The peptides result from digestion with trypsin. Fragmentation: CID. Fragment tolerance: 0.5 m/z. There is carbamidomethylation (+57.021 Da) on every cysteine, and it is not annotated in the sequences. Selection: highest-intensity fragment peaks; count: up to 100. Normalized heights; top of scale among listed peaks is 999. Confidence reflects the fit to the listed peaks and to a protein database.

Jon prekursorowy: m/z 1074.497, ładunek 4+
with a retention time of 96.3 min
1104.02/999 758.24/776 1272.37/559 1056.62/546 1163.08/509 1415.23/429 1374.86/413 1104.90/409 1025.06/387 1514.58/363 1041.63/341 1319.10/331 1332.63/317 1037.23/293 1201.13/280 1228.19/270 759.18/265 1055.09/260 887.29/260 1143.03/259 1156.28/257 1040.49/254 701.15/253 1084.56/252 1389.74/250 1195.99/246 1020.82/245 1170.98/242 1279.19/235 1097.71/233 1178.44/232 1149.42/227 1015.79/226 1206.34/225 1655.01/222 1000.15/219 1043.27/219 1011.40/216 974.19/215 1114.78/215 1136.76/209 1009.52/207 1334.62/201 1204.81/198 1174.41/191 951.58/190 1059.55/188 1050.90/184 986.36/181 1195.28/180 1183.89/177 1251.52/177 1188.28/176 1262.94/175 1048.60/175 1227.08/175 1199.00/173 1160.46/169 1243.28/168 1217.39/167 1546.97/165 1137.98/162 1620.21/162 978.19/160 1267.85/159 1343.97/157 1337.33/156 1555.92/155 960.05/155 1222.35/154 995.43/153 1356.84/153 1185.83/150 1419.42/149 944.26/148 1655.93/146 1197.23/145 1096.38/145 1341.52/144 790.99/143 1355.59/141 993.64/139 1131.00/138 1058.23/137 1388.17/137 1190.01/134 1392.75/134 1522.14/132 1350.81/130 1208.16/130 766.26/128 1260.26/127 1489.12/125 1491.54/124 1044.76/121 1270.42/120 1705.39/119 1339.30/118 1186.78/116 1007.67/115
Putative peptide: EMQEN(deam)DASMQNVVFDYLHATAFQGTPLAQAVEGPSENVR
Est. probability: 0.15
Other candidates: EMQ(deam)ENDASMQNVVFDYLHATAFQGTPLAQAVEGPSENVR, 0.10; EMQENDASMQN(deam)VVFDYLHATAFQGTPLAQAVEGPSENVR, 0.10; EMQENDASMQNVVFDYLHATAFQ(deam)GTPLAQAVEGPSENVR, 0.05
The peaks do not settle the modification site.
Neutral mass: 4293.959 Da
Interpreted peaks under the best match: 758.24 y7; 1272.37 b22++; 1163.08 b20++; 1415.23 b25++; 1037.23 b9; 759.18 y7 M+1; 887.29 y8; 701.15 y6; 986.36 y9; 1555.92 b28++